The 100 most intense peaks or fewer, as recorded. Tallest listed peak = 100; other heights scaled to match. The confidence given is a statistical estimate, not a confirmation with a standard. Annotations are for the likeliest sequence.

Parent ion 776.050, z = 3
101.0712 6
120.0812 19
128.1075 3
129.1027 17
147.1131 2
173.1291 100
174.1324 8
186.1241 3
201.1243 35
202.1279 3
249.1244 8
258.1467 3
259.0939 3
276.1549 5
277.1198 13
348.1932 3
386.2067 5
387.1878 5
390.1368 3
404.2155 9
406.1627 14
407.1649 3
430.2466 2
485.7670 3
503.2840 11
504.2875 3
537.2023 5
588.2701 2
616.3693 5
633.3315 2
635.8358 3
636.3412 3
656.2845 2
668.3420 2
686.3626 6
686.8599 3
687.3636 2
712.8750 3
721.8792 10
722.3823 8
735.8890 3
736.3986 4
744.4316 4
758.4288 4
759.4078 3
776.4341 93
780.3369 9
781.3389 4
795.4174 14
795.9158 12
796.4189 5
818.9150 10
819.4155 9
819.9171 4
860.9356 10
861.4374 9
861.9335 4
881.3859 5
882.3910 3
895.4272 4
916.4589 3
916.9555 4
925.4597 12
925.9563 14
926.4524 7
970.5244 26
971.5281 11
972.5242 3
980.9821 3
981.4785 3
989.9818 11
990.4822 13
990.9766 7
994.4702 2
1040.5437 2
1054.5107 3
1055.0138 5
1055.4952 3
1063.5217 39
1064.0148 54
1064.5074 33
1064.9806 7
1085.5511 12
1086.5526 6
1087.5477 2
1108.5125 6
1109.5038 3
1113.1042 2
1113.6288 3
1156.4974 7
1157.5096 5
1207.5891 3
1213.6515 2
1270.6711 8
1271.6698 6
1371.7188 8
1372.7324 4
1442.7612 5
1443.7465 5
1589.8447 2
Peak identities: 147.1131: y1, 276.1549: y2, 404.2155: y3, 503.2840: y4, 616.3693: y5, 744.4316: y6, 970.5244: y8, 485.7670: y8 2+, 1085.5511: y9, 1213.6515: y10, 1270.6711: y11, 635.8358: y11 2+, 1371.7188: y12, 686.3626: y12 2+, 1442.7612: y13, 721.8792: y13 2+, 1589.8447: y14, 795.4174: y14 2+, 860.9356: y15 2+, 925.4597: y16 2+, 989.9818: y17 2+, 1063.5217: y18 2+, 201.1243: b2, 348.1932: b3, 129.1027: y1-H2O, 258.1467: y2-H2O, 386.2067: y3-H2O, 387.1878: y3-NH3, 712.8750: y13-H2O 2+, 916.4589: y16-H2O 2+, 980.9821: y17-H2O 2+, 1054.5107: y18-H2O 2+, 1055.0138: y18-NH3 2+, 588.2701: b5-H2O, 173.1291: a2, 186.1241: GK internal, 249.1244: FE-CO internal, 259.0939: EE internal, 277.1198: FE internal, 390.1368: EEM internal, 406.1627: FEE internal, 537.2023: FEEM internal, 101.0712: immonium Q, 120.0812: immonium F, 174.1324: a2 iso1, 202.1279: b2 iso1, 407.1649: FEE internal iso1, 504.2875: y4 iso1, 636.3412: y11 2+ iso1, 686.8599: y12 2+ iso1, 687.3636: y12 2+ iso2, 722.3823: y13 2+ iso1, 795.9158: y14 2+ iso1, 796.4189: y14 2+ iso2, 861.4374: y15 2+ iso1, 861.9335: y15 2+ iso2, 916.9555: y16-H2O 2+ iso1, 925.9563: y16 2+ iso1, 926.4524: y16 2+ iso2, 971.5281: y8 iso1, 972.5242: y8 iso2, 981.4785: y17-H2O 2+ iso1, 990.4822: y17 2+ iso1, 990.9766: y17 2+ iso2, 1064.0148: y18 2+ iso1, 1064.5074: y18 2+ iso2, 1086.5526: y9 iso1, 1087.5477: y9 iso2, 1271.6698: y11 iso1, 1372.7324: y12 iso1
Candidates:
1) TVFEEMFATGKDPEQIVQEK (near certain)
Modified residues: none; Formula: C103H160N24O35S; Theoretical neutral mass: 2325.1199 Da; Matched intensity: 76%; Backbone bonds with an ion: 17 of 19; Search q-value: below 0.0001; Order taken from the database: T1-V2, P13-E14

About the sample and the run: Species of origin: Desulfofundulus sp. TPOSR. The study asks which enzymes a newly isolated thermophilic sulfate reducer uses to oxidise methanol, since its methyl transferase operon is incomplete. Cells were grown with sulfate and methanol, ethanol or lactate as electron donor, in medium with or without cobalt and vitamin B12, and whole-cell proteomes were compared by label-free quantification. Experimental condition: strain: TPOSR (DSM 110707); genome: GCF_011393055.1; material: cells; treatment: lactate (20 mM) as electron donor; time: mid-exponential phase. Protease: trypsin. Instrument: Orbitrap Exploris 480 (fragmentation by HCD).